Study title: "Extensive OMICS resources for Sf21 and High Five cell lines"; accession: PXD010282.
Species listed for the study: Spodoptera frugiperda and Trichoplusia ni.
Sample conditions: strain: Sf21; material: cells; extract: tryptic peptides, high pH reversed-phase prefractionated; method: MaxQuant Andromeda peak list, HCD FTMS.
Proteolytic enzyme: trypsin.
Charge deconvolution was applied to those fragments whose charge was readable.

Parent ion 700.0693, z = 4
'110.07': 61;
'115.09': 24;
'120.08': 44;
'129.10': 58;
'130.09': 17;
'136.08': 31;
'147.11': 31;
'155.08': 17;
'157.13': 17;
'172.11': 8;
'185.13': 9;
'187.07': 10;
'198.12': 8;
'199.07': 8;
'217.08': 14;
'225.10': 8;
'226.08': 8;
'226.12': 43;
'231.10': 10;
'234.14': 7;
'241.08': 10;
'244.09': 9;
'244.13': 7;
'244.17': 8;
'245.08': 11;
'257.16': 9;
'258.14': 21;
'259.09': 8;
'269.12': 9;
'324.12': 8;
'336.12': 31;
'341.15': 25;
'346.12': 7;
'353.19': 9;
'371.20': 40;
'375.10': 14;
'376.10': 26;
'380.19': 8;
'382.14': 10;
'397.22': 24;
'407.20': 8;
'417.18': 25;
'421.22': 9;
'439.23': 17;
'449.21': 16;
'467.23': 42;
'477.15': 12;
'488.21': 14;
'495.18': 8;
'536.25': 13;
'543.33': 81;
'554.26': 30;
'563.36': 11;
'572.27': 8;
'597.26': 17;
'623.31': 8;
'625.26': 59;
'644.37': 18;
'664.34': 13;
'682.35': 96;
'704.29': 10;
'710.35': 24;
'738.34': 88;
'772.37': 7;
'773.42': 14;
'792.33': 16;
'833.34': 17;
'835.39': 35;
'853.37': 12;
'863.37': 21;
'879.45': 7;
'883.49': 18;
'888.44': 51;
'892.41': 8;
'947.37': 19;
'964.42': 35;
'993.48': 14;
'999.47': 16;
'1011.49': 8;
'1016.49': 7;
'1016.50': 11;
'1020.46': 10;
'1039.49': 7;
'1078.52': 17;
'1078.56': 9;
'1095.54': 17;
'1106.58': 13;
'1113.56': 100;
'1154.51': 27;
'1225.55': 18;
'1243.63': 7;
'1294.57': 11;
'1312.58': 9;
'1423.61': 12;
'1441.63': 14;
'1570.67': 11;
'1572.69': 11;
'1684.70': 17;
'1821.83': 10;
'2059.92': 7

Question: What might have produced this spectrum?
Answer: DKEDHLPGFDASEENPQDETPGNKK
How sure: 0.99

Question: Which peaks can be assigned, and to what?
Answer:
m/z 147.11: y_1
m/z 543.33: y_5
m/z 644.37: y_6
m/z 773.42: y_7
m/z 888.44: y_8
m/z 1016.50: y_9
m/z 1113.56: y_10
m/z 2059.92: y_19
m/z 244.13: b_2
m/z 625.26: b_5
m/z 738.34: b_6
m/z 835.39: b_7
m/z 892.41: b_8
m/z 1039.49: b_9
m/z 1154.51: b_10
m/z 1225.55: b_11
m/z 1312.58: b_12
m/z 1441.63: b_13
m/z 1570.67: b_14
m/z 1684.70: b_15
m/z 129.10: y_1-H2O
m/z 130.09: y_1-NH3
m/z 999.47: y_9-NH3
m/z 1095.54: y_10-H2O
m/z 226.12: b_2-H2O
m/z 1294.57: b_12-H2O
m/z 1423.61: b_13-H2O
m/z 597.26: a_5
m/z 710.35: a_6
m/z 1011.49: a_9
m/z 155.08: int. PG
m/z 187.07: int. DA
m/z 199.07: int. SE-H2O
m/z 217.08: int. SE
m/z 226.08: int. EN-H2O
m/z 231.10: int. ET
m/z 241.08: int. EE-H2O
m/z 244.09: int. EN
m/z 245.08: int. ED
m/z 258.14: int. KE
m/z 259.09: int. EE
m/z 269.12: int. PGN
m/z 341.15: int. ENP
m/z 346.12: int. SEE
m/z 382.14: int. EDH
m/z 397.22: int. PGNK
m/z 417.18: int. PGFD
m/z 110.07: immonium H
m/z 120.08: immonium F

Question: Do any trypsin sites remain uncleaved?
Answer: Missed cleavages: 2; C-terminal to K2 and K24.

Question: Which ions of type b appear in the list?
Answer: b2, b5, b6, b7, b8, b9, b10, b11, b12, b13, b14 and b15.

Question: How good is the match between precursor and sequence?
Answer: Since the calculated m/z is 700.0691, the error works out to +0.2 ppm.